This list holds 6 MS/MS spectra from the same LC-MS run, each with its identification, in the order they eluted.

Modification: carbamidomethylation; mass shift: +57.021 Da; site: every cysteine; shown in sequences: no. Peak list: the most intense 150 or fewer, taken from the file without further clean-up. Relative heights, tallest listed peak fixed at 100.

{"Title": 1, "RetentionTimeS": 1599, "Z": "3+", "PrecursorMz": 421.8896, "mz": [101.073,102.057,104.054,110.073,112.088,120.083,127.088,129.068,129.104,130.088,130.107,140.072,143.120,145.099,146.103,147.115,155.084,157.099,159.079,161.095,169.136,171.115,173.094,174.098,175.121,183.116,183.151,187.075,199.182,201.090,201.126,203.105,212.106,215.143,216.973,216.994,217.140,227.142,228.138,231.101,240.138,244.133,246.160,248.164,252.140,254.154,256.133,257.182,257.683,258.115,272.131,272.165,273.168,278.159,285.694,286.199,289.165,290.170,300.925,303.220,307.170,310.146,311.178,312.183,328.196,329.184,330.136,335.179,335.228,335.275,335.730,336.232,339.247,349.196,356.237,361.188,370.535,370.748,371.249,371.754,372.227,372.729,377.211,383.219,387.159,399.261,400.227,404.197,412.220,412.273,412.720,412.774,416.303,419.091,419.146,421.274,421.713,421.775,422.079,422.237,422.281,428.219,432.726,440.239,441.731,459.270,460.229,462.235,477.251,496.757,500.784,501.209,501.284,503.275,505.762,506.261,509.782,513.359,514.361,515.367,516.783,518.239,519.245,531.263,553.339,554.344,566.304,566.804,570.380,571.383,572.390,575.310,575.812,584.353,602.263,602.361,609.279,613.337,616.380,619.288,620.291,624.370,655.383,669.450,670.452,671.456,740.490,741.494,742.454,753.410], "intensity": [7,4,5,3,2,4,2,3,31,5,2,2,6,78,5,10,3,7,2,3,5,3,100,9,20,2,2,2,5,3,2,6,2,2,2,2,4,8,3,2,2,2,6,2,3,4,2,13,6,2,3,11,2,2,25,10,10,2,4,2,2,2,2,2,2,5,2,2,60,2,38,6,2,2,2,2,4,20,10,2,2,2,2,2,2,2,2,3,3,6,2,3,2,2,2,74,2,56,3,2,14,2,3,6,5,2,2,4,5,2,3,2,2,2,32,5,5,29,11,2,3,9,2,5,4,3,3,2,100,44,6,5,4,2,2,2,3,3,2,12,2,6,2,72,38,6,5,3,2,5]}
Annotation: 175.12 -> y1+ +R; 246.16 -> y2+ +A; 361.19 -> y3+ +D; 462.24 -> y4+ +T; 609.28 -> y5+ +M[+15.9949]; 575.31 -> y10++; 356.24 -> b3+ +NKI; 584.35 -> b5+ +EV; 655.38 -> b6+ +A; 328.20 -> b6++; 566.30 -> y10-H2O++; 102.06 -> imm. E; 104.05 -> imm. M; 112.09 -> imm. R-NH3; 566.80 -> y10-H2O++ iso1; 575.81 -> y10++ iso1
Candidate peptides:
1) NKIEVAM[+15.9949]TDAR	very likely
PTMs: oxidation on M7 | Formula: C51H90N16O19S | Backbone bonds with an ion: 8 of 10 | Organism: Carnobacterium divergens

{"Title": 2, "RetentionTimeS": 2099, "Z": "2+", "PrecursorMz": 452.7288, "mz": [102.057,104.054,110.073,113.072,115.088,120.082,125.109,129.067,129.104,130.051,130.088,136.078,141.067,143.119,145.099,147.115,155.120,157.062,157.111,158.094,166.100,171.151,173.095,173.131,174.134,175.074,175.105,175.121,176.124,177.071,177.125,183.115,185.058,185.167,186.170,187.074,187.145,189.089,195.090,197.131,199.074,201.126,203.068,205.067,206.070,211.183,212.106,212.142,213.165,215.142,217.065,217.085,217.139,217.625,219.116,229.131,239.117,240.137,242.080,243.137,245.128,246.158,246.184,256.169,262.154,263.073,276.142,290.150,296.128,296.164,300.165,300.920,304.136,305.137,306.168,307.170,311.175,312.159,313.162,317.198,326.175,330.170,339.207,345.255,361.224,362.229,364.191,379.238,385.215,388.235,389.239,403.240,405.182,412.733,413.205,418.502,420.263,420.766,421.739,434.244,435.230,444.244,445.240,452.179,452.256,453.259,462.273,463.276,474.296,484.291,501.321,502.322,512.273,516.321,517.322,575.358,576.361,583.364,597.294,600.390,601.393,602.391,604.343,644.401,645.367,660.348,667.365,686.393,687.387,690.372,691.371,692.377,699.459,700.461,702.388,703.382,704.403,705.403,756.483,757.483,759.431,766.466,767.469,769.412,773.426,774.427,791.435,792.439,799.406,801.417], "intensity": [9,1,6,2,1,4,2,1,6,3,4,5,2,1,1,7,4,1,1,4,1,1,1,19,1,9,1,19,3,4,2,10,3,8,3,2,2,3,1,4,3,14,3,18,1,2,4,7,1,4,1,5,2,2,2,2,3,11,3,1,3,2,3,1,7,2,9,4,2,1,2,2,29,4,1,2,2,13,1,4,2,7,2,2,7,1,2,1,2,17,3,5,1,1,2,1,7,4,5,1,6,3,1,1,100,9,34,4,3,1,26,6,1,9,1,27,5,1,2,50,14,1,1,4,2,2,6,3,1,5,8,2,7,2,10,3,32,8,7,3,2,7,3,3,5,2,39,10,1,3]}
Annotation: 175.12 -> y1+ +R; 290.15 -> y2+ +D; 403.24 -> y3+ +L; 516.32 -> y4+ +L; 645.37 -> y5+ +E; 702.39 -> y6+ +G; 203.07 -> b2+ +DS; 157.11 -> y1-H2O+; 158.09 -> y1-NH3+; 185.06 -> b2-H2O+; 242.08 -> b3-H2O+; 597.29 -> b6-H2O+; 175.07 -> a2+; 102.06 -> imm. E; 176.12 -> y1+ iso1; 517.32 -> y4+ iso1
Candidate peptides:
1) DSGELLDR	very likely
PTMs: none | Formula: C36H61N11O16 | Backbone bonds with an ion: 6 of 7 | Organism: Carnobacterium divergens
Likely interfering peptide: LSEITVSR, 2+, precursor 452.76. Ions: 201.13 -> b2+; 262.15 -> y2+; 330.17 -> b3+; 361.22 -> y3+; 462.27 -> y4+; 575.36 -> y5+; 704.40 -> y6+; 791.44 -> y7+

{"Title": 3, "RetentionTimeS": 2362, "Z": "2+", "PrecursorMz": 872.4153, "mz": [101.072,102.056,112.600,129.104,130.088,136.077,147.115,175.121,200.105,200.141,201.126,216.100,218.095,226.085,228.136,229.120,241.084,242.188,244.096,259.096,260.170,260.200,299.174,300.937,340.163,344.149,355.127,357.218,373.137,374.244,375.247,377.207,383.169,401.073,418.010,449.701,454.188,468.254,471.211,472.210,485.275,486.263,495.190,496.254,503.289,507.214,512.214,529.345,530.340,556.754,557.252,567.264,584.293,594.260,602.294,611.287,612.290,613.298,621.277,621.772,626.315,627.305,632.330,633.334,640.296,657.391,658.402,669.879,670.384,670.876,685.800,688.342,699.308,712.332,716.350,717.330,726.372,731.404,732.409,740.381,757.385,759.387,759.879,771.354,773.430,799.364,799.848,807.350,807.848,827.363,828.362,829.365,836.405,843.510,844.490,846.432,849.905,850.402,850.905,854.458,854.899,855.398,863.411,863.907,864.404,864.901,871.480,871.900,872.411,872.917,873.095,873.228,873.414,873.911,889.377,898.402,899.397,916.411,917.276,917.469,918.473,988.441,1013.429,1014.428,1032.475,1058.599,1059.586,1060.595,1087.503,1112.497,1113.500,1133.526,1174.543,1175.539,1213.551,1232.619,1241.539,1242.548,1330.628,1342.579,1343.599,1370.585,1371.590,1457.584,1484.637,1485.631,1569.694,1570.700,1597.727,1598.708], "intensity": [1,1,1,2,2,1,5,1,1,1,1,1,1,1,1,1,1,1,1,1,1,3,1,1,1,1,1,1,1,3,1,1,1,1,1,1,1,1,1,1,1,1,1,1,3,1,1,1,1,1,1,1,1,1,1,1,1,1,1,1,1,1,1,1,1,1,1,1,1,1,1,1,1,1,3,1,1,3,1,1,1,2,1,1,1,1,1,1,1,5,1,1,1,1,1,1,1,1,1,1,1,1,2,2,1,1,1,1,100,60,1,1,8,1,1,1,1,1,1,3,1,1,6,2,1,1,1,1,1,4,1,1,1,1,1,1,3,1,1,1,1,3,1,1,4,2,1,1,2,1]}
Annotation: 147.12 -> y1+ +K; 260.20 -> y2+ +I; 374.24 -> y3+ +N; 503.29 -> y4+ +E; 632.33 -> y5+ +E; 731.40 -> y6+ +V; 846.43 -> y7+ +D; 917.47 -> y8+ +A; 1133.53 -> y10+ +TD; 1232.62 -> y11+ +V; 759.39 -> y13++ +RE; 383.17 -> b3+ +[-17.0265]-QDR; 512.21 -> b4+ +E; 611.29 -> b5+ +V; 712.33 -> b6+ +T; 827.36 -> b7+ +D; 898.40 -> b8+ +A; 449.70 -> b8++; 1013.43 -> b9+ +D; 507.21 -> b9++; 1112.50 -> b10+ +V; 556.75 -> b10++; 1241.54 -> b11+ +E; 621.28 -> b11++; 1370.59 -> b12+ +E; 685.80 -> b12++; 1484.64 -> b13+ +N; 1597.73 -> b14+ +I; 799.36 -> b14++; 129.10 -> y1-H2O+; 130.09 -> y1-NH3+; 242.19 -> y2-H2O+; 357.22 -> y3-NH3+; 485.28 -> y4-H2O+; 486.26 -> y4-NH3+; 495.19 -> b4-NH3+; 594.26 -> b5-NH3+; 1213.55 -> a11+; 863.41 -> precursor-H2O++; 872.41 -> precursor++; 200.14 -> int NI-CO; 201.13 -> int VT; 216.10 -> int EN-CO; 226.09 -> int EN-H2O; 228.14 -> int NI; 229.12 -> int EV; 241.08 -> int EE-H2O; 244.10 -> int EN; 259.10 -> int EE; 344.15 -> int DVE; 355.13 -> int EEN-H2O; 373.14 -> int EEN; 472.21 -> int VEEN; 101.07 -> imm. Q; 102.06 -> imm. E; 375.25 -> y3+ iso1; 557.25 -> b10++ iso1; 612.29 -> b5+ iso1; 613.30 -> b5+ iso2; 633.33 -> y5+ iso1; 732.41 -> y6+ iso1; 828.36 -> b7+ iso1; 829.37 -> b7+ iso2; 863.91 -> precursor-H2O++ iso1; 864.40 -> precursor-H2O++ iso2; 864.90 -> precursor-H2O++ iso3; 872.92 -> precursor++ iso1; 873.41 -> precursor++ iso2; 873.91 -> precursor++ iso3; 918.47 -> y8+ iso1; 1014.43 -> b9+ iso1; 1113.50 -> b10+ iso1; 1242.55 -> b11+ iso1; 1371.59 -> b12+ iso1; 1485.63 -> b13+ iso1
Candidate peptides:
1) [-17.0265]-QDREVTDADVEENIK	near certain
PTMs: cyclisation to pyroglutamate on the N-terminus | Formula: C71H114N20O31 | Backbone bonds with an ion: 13 of 14 | Organism: Carnobacterium divergens

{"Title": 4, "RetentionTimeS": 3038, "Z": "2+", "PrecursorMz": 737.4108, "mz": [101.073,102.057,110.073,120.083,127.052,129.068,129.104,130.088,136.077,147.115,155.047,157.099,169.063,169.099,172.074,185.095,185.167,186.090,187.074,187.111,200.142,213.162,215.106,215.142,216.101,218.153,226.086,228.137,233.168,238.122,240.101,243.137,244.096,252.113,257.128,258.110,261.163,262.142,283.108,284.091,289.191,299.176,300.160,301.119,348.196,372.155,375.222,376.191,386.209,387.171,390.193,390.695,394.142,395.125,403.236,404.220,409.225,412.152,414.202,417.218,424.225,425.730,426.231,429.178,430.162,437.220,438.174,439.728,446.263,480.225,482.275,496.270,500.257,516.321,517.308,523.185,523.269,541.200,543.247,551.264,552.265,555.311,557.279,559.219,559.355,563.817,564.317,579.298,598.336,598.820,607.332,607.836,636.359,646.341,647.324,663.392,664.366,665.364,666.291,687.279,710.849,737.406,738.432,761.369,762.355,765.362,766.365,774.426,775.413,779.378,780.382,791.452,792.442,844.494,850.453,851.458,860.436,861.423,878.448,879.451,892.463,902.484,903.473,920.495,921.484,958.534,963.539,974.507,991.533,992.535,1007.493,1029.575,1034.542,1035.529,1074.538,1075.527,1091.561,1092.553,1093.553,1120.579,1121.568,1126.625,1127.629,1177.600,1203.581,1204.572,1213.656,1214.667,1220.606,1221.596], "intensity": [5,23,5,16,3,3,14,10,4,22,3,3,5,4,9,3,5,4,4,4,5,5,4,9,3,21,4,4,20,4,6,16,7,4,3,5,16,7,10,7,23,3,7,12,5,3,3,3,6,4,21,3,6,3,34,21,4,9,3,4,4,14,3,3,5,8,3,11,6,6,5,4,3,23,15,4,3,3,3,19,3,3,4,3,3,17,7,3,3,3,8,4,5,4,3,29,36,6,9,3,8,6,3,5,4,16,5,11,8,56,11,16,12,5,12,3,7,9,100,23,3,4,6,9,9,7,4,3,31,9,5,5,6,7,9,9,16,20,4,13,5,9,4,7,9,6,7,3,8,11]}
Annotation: 147.12 -> y1+ +K; 262.14 -> y2+ +D; 446.26 -> y4+ +AI; 559.36 -> y5+ +I; 844.49 -> y8+ +GEV; 958.53 -> y9+ +N; 1029.58 -> y10+ +A; 1126.63 -> y11+ +P; 563.82 -> y11++; 1213.66 -> y12+ +S; 607.33 -> y12++; 261.16 -> b2+ +LF; 348.20 -> b3+ +S; 129.10 -> y1-H2O+; 130.09 -> y1-NH3+; 598.82 -> y12-NH3++; 233.17 -> a2+; 737.41 -> precursor++; 102.06 -> imm. E; 120.08 -> imm. F; 564.32 -> y11++ iso1; 607.84 -> y12++ iso1; 1127.63 -> y11+ iso1; 1214.67 -> y12+ iso1
Candidate peptides:
1) LFSPANGEVIAIDK	very likely
PTMs: none | Formula: C67H108N16O21 | Backbone bonds with an ion: 9 of 13 | Organism: Carnobacterium divergens
Likely interfering peptide: LGEHNIDVLEGNEQFINAAK, 3+, precursor 737.72. Ions: 218.15 -> y2+; 289.19 -> y3+; 300.16 -> b3+; 403.24 -> y4+; 437.22 -> b4+; 516.32 -> y5+; 551.26 -> b5+; 663.39 -> y6+; 779.38 -> b7+; 791.45 -> y7+; 878.45 -> b8+; 920.50 -> y8+; 991.53 -> b9+; 1034.54 -> y9+; 1091.56 -> y10+; 1120.58 -> b10+; 1177.60 -> b11+; 1220.61 -> y11+

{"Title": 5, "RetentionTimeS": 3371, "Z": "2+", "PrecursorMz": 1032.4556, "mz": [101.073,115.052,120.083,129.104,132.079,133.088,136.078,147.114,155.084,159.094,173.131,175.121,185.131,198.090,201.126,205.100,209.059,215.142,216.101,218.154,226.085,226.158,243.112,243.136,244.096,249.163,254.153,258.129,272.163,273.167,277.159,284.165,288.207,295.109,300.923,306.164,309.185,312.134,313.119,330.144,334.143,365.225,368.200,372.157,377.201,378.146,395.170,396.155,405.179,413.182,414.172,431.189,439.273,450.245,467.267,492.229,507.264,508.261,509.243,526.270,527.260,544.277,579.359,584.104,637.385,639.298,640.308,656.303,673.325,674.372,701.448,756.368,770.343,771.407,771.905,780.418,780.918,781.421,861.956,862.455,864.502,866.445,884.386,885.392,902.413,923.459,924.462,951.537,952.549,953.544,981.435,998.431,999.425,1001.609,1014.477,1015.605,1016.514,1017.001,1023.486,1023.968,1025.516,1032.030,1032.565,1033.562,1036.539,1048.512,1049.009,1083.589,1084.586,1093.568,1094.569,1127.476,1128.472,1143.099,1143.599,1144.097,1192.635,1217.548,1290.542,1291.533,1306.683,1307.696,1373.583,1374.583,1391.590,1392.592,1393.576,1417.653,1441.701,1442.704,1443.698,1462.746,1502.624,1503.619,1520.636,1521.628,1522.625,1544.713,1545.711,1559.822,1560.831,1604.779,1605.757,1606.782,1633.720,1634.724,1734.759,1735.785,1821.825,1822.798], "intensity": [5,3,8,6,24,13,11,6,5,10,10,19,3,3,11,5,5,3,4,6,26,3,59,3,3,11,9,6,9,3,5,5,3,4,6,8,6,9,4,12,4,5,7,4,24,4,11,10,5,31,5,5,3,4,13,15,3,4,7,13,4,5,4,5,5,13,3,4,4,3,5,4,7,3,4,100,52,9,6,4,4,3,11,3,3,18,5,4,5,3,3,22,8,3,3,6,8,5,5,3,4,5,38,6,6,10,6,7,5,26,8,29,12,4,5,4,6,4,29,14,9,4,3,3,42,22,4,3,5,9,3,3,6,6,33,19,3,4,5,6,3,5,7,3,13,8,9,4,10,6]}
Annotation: 175.12 -> y1+ +R; 306.16 -> y2+ +M; 377.20 -> y3+ +A; 492.23 -> y4+ +D; 639.30 -> y5+ +F; 770.34 -> y6+ +M; 884.39 -> y7+ +N; 998.43 -> y8+ +N; 1127.48 -> y9+ +E; 1290.54 -> y10+ +Y; 1391.59 -> y11+ +T; 1520.64 -> y12+ +E; 1633.72 -> y13+ +L; 1734.76 -> y14+ +T; 243.11 -> b2+ +NQ; 330.14 -> b3+ +S; 544.28 -> b5+ +TL; 673.33 -> b6+ +E; 1373.58 -> y11-H2O+; 1502.62 -> y12-H2O+; 226.09 -> b2-NH3+; 312.13 -> b3-H2O+; 313.12 -> b3-NH3+; 413.18 -> b4-H2O+; 526.27 -> b5-H2O+; 656.30 -> b6-NH3+; 756.37 -> b7-H2O+; 198.09 -> int QS-H2O; 215.14 -> int TL; 216.10 -> int QS; 243.14 -> int LE; 244.10 -> int EN; 334.14 -> int FDA; 101.07 -> imm. Q; 120.08 -> imm. F; 136.08 -> imm. Y; 885.39 -> y7+ iso1; 1128.47 -> y9+ iso1; 1374.58 -> y11-H2O+ iso1; 1392.59 -> y11+ iso1; 1503.62 -> y12-H2O+ iso1; 1521.63 -> y12+ iso1; 1522.63 -> y12+ iso2; 1634.72 -> y13+ iso1
Candidate peptides:
1) NQSTLETYENNMFDAMR	near certain
PTMs: none | Formula: C85H130N24O32S2 | Backbone bonds with an ion: 15 of 16 | Organism: Carnobacterium divergens

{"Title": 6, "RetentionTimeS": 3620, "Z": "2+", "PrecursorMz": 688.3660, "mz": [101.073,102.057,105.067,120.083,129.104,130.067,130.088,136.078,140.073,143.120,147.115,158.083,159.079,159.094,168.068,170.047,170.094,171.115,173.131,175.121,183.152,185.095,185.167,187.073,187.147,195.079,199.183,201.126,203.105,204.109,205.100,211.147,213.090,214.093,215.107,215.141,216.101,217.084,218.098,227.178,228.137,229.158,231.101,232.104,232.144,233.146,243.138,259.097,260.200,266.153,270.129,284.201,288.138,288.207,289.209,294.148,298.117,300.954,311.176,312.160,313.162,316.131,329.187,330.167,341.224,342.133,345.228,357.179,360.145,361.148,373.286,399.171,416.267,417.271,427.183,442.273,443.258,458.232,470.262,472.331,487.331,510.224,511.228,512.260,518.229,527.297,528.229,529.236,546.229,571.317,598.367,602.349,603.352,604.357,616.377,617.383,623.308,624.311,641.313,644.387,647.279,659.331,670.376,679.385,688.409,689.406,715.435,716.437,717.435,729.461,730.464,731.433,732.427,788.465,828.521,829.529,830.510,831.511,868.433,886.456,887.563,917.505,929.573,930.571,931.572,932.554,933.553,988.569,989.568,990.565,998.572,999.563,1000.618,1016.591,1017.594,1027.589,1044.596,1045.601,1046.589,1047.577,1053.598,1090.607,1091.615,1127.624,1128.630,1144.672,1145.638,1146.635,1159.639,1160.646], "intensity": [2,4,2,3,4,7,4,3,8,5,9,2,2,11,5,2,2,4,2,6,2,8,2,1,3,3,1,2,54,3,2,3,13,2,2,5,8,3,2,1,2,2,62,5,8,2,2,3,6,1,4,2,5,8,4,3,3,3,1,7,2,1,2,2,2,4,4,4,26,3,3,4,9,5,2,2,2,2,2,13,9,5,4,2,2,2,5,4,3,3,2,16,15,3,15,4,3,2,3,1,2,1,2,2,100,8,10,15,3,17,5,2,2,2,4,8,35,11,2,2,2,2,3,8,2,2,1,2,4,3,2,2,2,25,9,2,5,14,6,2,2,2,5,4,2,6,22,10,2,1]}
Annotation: 147.12 -> y1+ +K; 260.20 -> y2+ +L; 373.29 -> y3+ +L; 487.33 -> y4+ +N; 616.38 -> y5+ +E; 729.46 -> y6+ +L; 830.51 -> y7+ +T; 1016.59 -> y8+ +W; 1145.64 -> y9+ +E; 231.10 -> b2+ +TE; 360.15 -> b3+ +E; 546.23 -> b4+ +W; 647.28 -> b5+ +T; 129.10 -> y1-H2O+; 130.09 -> y1-NH3+; 598.37 -> y5-H2O+; 998.57 -> y8-H2O+; 999.56 -> y8-NH3+; 1127.62 -> y9-H2O+; 213.09 -> b2-H2O+; 342.13 -> b3-H2O+; 203.11 -> a2+; 518.23 -> a4+; 187.15 -> int TL-CO; 199.18 -> int LL-CO; 215.14 -> int TL; 227.18 -> int LL; 228.14 -> int NL; 243.14 -> int LE; 259.10 -> int EE; 270.13 -> int WT-H2O; 288.14 -> int WT; 316.13 -> int EW; 341.22 -> int NLL; 357.18 -> int LEN; 458.23 -> int TLEN; 102.06 -> imm. E; 159.09 -> imm. W; 204.11 -> a2+ iso1; 214.09 -> b2-H2O+ iso1; 232.10 -> b2+ iso1; 361.15 -> b3+ iso1; 617.38 -> y5+ iso1; 730.46 -> y6+ iso1; 831.51 -> y7+ iso1; 1017.59 -> y8+ iso1; 1128.63 -> y9-H2O+ iso1; 1146.64 -> y9+ iso1
Candidate peptides:
1) TEEWTLENLLK	near certain
PTMs: none | Formula: C62H98N14O21 | Backbone bonds with an ion: 9 of 10 | Organism: Carnobacterium divergens
Likely interfering peptide: ETVDTLIWAIGR, 2+, precursor 687.38. Ions: 175.12 -> y1+; 232.14 -> y2+; 345.23 -> y3+; 416.27 -> y4+; 602.35 -> y5+; 659.33 -> b6+; 715.44 -> y6+; 828.52 -> y7+; 929.57 -> y8+; 1044.60 -> y9+

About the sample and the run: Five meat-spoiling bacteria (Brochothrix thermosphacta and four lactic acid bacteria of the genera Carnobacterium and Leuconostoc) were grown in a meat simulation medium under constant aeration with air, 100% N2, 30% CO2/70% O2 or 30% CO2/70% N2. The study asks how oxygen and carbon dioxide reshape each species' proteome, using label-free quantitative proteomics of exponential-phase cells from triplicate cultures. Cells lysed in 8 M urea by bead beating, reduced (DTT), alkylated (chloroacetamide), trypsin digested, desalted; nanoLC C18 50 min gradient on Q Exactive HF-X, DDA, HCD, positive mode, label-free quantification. Sample conditions: material: bacterial cells; medium: meat simulation medium; time: exponential growth phase. Cleavage enzyme: trypsin. Spectra from Q Exactive HF-X, fragmentation method HCD.